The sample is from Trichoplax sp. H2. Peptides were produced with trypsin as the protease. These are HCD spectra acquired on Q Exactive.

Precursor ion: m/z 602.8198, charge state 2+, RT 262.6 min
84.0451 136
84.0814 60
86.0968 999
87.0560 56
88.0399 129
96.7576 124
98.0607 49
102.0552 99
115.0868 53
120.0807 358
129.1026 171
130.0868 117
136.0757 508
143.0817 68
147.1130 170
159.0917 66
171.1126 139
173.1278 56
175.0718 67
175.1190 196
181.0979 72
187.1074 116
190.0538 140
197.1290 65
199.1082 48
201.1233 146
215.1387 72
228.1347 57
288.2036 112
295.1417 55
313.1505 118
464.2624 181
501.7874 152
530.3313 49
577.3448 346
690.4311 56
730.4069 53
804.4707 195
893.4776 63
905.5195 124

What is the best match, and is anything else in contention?
DSPTNILAAFR
Match probability: 0.99
Alternatives: nothing close

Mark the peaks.
m/z 86.0968: immonium L/I
m/z 87.0560: immonium N
m/z 88.0399: a1
m/z 115.0868: int(AA-CO)
m/z 120.0807: immonium F
m/z 143.0817: int(AA)
m/z 171.1126: int(PT-CO)
m/z 175.0718: a2
m/z 175.1190: y1
m/z 181.0979: int(PT-H2O)
m/z 199.1082: int(PT)
m/z 228.1347: int(NI)
m/z 295.1417: int(PTN-H2O)
m/z 313.1505: int(PTN)
m/z 464.2624: y4
m/z 501.7874: y9++
m/z 577.3448: y5
m/z 690.4311: y6
m/z 804.4707: y7
m/z 905.5195: y8

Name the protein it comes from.
Trehalase (TRIADDRAFT_64009, B3RZE8, Trichoplax adhaerens), residues 62 to 72.

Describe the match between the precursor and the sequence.
Calc. m/z 602.8197, error +0.2 ppm.

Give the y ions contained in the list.
y1, y4, y5, y6, y7, y8 and y9.